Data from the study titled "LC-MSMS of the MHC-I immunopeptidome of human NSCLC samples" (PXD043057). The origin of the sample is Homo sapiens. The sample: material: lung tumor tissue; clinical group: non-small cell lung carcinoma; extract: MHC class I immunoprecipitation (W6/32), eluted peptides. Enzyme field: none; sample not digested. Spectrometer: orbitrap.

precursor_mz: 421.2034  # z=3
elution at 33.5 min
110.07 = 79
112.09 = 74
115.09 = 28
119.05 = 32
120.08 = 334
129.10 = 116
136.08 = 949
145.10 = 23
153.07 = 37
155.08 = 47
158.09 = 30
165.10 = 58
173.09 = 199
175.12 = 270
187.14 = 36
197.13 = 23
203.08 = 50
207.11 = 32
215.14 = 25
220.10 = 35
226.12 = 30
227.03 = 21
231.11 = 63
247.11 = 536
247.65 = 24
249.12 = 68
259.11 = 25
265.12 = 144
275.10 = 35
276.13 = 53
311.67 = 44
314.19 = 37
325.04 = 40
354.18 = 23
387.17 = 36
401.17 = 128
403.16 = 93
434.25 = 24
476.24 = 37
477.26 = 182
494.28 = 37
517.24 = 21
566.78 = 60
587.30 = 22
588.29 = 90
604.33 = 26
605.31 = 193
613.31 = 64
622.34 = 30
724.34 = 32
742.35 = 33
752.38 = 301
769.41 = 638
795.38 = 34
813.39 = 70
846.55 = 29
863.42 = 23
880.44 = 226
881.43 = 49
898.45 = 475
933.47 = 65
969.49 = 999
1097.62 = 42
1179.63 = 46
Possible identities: {"EYAEFQYRR": "99%"}
Elemental formula: C57H80N16O17 | Calculated mass: 1260.5887 Da | Precursor error: -0.3 ppm | Intensity explained: 68% | Bond coverage: 7 of 8 | Protein: Ankyrin repeat and IBR domain-containing protein 1 (ANKIB1, Q9P2G1) | Location: 762-770 | Organism: Homo sapiens | Neutral mass: 1260.588 Da
Ion assignments:
- 112.09: imm R-NH3
- 120.08: imm F
- 136.08: imm Y
- 158.09: y(1)-NH3
- 175.12: y(1)
- 247.65: y(3)++
- 265.12: a(2)
- 275.10: b(2)-H2O
- 276.13: internal-FQ
- 311.67: y(4)++
- 314.19: y(2)-NH3
- 476.24: y(7)-H2O++
- 477.26: y(3)-NH3
- 494.28: y(3)
- 566.78: y(8)++
- 604.33: y(4)-H2O
- 605.31: y(4)-NH3
- 622.34: y(4)
- 752.38: y(5)-NH3
- 769.41: y(5)
- 880.44: y(6)-H2O
- 881.43: y(6)-NH3
- 898.45: y(6)
- 969.49: y(7)